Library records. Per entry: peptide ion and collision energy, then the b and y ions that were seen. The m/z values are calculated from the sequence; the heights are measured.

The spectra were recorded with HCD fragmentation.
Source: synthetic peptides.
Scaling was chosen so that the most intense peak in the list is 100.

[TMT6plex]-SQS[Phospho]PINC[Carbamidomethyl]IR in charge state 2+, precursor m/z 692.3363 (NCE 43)
175.119 100 y1
288.203 23 y2
317.202 71 b1
445.261 46 b2
448.234 18 y3
562.277 24 y4
675.361 4 y5
772.413 64 y6
936.439 2 b6

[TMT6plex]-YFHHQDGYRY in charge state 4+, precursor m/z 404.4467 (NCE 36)
182.081 5 y1
272.145 2 b4(3+)
314.831 3 b5(3+)
338.182 55 y2
339.184 9 b3(2+)
393.234 100 b1
407.714 9 b4(2+)
469.709 2 y7(2+)
471.743 6 b5(2+)
501.246 25 y3
529.256 2 b6(2+)
540.302 78 b2
557.767 2 b7(2+)
558.267 58 y4
639.299 3 b8(2+)
673.294 14 y5
677.361 97 b3
801.353 9 y6
938.411 5 y7

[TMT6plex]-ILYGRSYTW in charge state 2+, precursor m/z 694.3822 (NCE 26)
205.097 19 y1
306.145 29 y2
343.254 60 b1
416.766 23 b5(2+)
456.338 34 b2
460.282 16 b6(2+)
541.813 12 b7(2+)
592.337 56 b8(2+)
619.402 18 b3
676.423 5 b4
769.363 21 y6
932.426 41 y7
1045.510 100 y8
1082.620 7 b7
1183.667 7 b8

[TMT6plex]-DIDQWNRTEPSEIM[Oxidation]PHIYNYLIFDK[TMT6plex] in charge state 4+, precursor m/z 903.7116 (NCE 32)
376.276 78 y1
491.303 44 y2
573.308 44 b3
638.371 100 y3
694.344 33 b9(2+)
732.351 89 b16(3+)
751.455 89 y4
770.046 56 b17(3+)
824.400 44 b18(3+)
826.456 22 y11(2+)
850.908 44 b12(2+)
862.415 56 b19(3+)
864.539 67 y5
899.974 33 y12(2+)
907.450 67 b13(2+)
916.769 78 b20(3+)
954.464 56 b21(3+)
971.160 22 y21(3+)
980.967 89 b14(2+)
992.158 22 b22(3+)
1013.846 11 y22(3+)
1027.603 22 y6
1141.646 22 y7
1304.709 44 y8

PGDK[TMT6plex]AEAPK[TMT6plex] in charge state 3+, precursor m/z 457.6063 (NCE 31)
155.081 5 b2
237.168 20 y2(2+)
270.108 14 b3
272.686 1 y3(2+)
314.187 35 b4(2+)
349.705 30 b5(2+)
376.276 22 y1
414.227 27 b6(2+)
449.745 26 b7(2+)
473.328 100 y2
544.366 33 y3
551.355 10 y6(2+)
608.869 10 y7(2+)
627.366 4 b4
637.379 29 y8(2+)
673.408 13 y4
698.403 2 b5
744.445 7 y5
827.446 3 b6
898.483 4 b7

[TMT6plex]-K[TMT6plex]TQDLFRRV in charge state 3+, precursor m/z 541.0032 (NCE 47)
274.187 17 y2
294.218 7 b1(2+)
344.742 6 b2(2+)
345.724 15 y5(2+)
408.771 8 b3(2+)
466.284 100 b4(2+)
522.826 17 b5(2+)
587.428 6 b1
596.361 15 b6(2+)
674.411 28 b7(2+)
690.441 9 y5
931.561 9 b4
1034.574 4 y8

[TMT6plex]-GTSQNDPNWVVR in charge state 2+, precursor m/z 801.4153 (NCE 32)
175.119 9 y1
274.187 1 y2
287.192 3 b1
373.256 1 y3
388.239 3 b2
475.271 2 b3
559.335 2 y4
603.330 3 b4
717.373 4 b5
770.431 100 y6
832.400 84 b6
885.458 2 y7
999.501 1 y8
1043.495 8 b8
1127.559 1 y9
1214.591 2 y10
1229.575 2 b9
1315.639 2 y11
1328.643 2 b10
1427.712 4 b11

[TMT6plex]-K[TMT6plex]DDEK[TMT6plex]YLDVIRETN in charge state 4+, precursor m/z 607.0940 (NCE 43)
133.061 17 y1
234.108 5 y2
294.218 11 b1(2+)
351.731 46 b2(2+)
409.245 56 b3(2+)
435.266 10 b5(3+)
473.766 10 b4(2+)
489.620 14 b6(3+)
519.252 4 y4
527.315 6 b7(3+)
565.657 100 b8(3+)
587.428 4 b1
598.680 18 b9(3+)
632.336 5 y5
636.375 11 b10(3+)
702.455 5 b2
731.405 21 y6
740.422 4 y10(2+)
804.943 3 y11(2+)
817.482 5 b3
846.432 8 y7
847.982 11 b8(2+)
862.457 3 y12(2+)
946.525 4 b4
959.516 4 y8
1122.579 3 y9

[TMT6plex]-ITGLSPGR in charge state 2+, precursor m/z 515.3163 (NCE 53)
175.119 100 y1
232.140 7 y2
329.193 54 y3
343.254 61 b1
416.225 18 y4
444.302 43 b2
529.309 4 y5
586.331 7 y6
614.407 27 b4
687.378 12 y7
701.440 7 b5